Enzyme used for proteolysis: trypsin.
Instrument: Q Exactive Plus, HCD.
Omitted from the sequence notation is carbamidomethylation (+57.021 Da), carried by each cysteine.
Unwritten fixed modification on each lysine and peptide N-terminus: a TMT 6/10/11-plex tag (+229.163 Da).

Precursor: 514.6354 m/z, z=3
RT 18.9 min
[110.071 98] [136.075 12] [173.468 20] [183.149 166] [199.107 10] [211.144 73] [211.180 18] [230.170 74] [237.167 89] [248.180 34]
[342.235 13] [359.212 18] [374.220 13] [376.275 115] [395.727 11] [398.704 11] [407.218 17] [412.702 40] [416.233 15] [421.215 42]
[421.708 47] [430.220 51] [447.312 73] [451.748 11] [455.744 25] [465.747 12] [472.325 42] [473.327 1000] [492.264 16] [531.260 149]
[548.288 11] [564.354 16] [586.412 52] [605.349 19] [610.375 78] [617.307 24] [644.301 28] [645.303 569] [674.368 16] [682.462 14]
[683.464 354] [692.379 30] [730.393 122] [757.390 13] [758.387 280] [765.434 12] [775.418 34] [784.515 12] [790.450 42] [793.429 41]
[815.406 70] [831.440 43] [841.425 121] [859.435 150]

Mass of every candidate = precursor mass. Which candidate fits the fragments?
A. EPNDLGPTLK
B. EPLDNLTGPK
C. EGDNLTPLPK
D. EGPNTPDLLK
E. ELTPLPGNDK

Option C: EGDNLTPLPK. Matched fragment ions of the b and y series: 2 for A, 4 for B, 13 for C, 3 for D and 3 for E.

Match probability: 0.99
Peak labels: 183.149 is int(PL-28), 199.107 is int(TP), 211.144 is int(PL), 230.170 is whole tag, 237.167 is y2(2+), 342.235 is y4(2+), 359.212 is b1, 376.275 is y1, 416.233 is b2, 473.327 is y2, 531.260 is b3, 586.412 is y3, 617.307 is a4, 645.303 is b4, 683.464 is y4, 730.393 is a5, 758.387 is b5, 784.515 is y5, 831.440 is a6, 841.425 is b6-18, 859.435 is b6